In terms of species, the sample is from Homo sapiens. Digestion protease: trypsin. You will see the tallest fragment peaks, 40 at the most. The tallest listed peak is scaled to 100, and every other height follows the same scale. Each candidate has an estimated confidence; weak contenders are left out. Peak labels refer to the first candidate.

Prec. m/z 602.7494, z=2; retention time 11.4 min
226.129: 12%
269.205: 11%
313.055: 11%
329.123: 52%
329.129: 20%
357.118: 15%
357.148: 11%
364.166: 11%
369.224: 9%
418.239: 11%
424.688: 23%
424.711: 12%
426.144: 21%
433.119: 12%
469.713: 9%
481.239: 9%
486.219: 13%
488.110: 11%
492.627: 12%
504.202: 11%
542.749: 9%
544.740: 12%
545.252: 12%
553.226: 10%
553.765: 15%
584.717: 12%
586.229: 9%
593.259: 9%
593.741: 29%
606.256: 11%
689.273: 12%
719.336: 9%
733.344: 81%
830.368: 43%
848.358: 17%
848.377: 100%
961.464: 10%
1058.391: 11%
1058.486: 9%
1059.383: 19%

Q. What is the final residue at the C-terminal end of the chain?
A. Lysine, written K.

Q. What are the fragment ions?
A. 418.239 is y3 +RDK | 733.344 is y6 +EAD | 848.377 is y7 +D | 424.688 is y7(2+) | 961.464 is y8 +L | 481.239 is y8(2+) | 357.118 is b2 +Y(ph)L | 1058.391 is b8 | 830.368 is y7-H2O | 329.129 is a2 | 553.765 is parent-H3PO4(2+) | 593.741 is parent-H2O(2+)

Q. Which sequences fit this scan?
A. Y(ph)LDEADRDK
Assignment confidence: secure, 99%

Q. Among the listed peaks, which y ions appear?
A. y3, y6, y7 and y8.

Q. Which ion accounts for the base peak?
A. Ion: y7. m/z: 848.377. Corresponds to the last 7 residues (DEADRDK), charge 1+.